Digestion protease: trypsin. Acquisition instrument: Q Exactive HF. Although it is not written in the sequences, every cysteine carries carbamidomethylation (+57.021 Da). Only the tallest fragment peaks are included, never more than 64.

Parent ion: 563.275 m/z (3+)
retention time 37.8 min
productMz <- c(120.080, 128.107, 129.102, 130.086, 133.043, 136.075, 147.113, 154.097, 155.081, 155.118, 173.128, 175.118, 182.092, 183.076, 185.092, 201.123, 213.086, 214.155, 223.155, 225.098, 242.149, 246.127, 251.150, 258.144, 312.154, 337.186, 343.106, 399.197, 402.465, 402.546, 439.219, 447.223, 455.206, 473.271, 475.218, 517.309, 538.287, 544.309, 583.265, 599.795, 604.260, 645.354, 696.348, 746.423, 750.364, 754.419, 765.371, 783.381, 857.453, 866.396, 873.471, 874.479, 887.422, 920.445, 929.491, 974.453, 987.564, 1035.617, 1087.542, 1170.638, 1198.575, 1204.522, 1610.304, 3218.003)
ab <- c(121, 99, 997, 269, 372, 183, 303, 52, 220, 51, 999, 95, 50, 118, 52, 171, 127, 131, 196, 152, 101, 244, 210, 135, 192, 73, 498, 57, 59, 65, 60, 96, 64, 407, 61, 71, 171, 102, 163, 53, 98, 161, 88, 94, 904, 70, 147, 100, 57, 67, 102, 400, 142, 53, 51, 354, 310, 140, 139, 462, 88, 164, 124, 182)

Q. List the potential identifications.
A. QACIQISHPDVYEK (confidence 99%)

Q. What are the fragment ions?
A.
y1-H2O 129.10
y1-NH3 130.09
C(cam) immonium 133.04
Y immonium 136.08
y1 147.11
b2-H2O 182.09
b2-NH3 183.08
y2-H2O 258.14
int PDV 312.15
b3-NH3 343.11
y3 439.22
b4-H2O 455.21
int PDVY 475.22
y4 538.29
b5-H2O 583.27
y10-NH3++ 599.80
int PDVYE 604.26
b6-H2O 696.35
y6 750.36
b7-H2O 783.38
y7 887.42
b8-H2O 920.45
y8 974.45
y9 1087.54
y10-NH3 1198.58
Probably mixed in: TVSTKPSIDITAPTGAK, charge 3, m/z 562.98; its peaks: b2 201.12, y5 473.27, y6 544.31, y7 645.35, y9 873.47, b9 929.49, y12 1170.64